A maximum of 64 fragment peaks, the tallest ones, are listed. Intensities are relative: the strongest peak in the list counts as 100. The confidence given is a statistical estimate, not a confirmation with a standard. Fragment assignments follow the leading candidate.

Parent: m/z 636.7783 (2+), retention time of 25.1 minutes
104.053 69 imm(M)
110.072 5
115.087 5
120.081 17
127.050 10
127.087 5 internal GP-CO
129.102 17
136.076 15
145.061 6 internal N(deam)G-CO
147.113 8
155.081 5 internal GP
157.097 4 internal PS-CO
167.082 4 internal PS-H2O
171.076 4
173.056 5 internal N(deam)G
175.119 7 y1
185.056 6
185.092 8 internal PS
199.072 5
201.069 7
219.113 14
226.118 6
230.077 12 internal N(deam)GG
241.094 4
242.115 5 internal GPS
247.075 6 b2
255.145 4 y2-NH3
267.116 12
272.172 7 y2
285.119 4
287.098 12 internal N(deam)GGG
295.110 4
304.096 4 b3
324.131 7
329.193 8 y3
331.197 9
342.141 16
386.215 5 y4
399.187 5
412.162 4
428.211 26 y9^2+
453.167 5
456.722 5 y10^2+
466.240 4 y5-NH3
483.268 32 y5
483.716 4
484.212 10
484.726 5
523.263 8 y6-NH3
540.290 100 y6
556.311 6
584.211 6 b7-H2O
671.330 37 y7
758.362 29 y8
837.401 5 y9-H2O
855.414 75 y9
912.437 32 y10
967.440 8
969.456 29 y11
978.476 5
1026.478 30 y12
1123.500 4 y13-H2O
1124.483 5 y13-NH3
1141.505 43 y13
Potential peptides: {"MN(deam)GGGPSMGPGGPR": 0.99}
Monoisotopic mass: 1271.5387 Da; Matched intensity: 74%; Bond coverage: 13 of 13; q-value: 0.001; Taxon: Drosophila melanogaster

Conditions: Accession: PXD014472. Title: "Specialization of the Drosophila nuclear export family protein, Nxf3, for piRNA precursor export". The analysed material came from Drosophila melanogaster. Sample details: strain: w1118; material: ovary; genotype: wild type (control); time: 3-5 days old; treatment: Nxf3 immunoprecipitation; extract: anti-Nxf3 immunoprecipitate, on-bead trypsin digest. The protease used was trypsin. The mass spectrometer used was Q Exactive HF, with HCD as the fragmentation method.